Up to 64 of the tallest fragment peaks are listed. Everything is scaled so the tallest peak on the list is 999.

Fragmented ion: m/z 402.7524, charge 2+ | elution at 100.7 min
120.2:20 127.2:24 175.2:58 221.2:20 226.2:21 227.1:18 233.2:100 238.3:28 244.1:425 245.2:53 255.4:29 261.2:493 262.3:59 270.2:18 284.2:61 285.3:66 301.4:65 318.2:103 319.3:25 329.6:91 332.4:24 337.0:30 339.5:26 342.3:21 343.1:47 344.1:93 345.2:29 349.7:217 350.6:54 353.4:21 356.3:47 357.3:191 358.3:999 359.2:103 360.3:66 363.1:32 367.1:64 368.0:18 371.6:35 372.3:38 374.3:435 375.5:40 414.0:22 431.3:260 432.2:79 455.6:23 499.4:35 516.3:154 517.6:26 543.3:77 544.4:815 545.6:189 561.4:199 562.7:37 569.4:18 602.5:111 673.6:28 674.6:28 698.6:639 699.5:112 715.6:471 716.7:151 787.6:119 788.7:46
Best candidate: LLFLGNK (30%); else FLLGLNK (15%); else FLIGLNK (15%); else anything else (40%)
Marked peaks (top candidate): 120.2 Imm-F; 261.2 y2; 318.2 y3; 356.3 b3-H2O; 357.3 b3-NH3; 374.3 b3; 431.3 y4; 432.2 y4+i; 516.3 a5; 544.4 b5; 545.6 b5+i

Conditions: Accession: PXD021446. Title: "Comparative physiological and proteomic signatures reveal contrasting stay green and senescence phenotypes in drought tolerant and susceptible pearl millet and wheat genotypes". The study covers Triticum aestivum and [Pennisetum] glaucum subsp. monodii. Comparative physiological and proteomic study of drought stress responses in drought-tolerant and susceptible genotypes of pearl millet (843-22B, ICTP8203) and wheat (White Fife, TRI 5630). Roots, leaves and seeds were collected from well-watered control and drought-stressed plants with four biological replicates per condition to define stay-green and senescence proteome signatures. Sample details: extract: total protein, SDS-PAGE pre-fractionated, in-gel tryptic digest. Proteolytic enzyme: trypsin. Instrument: LTQ Orbitrap Elite, CID. Fragment m/z values are accurate only to about 0.5.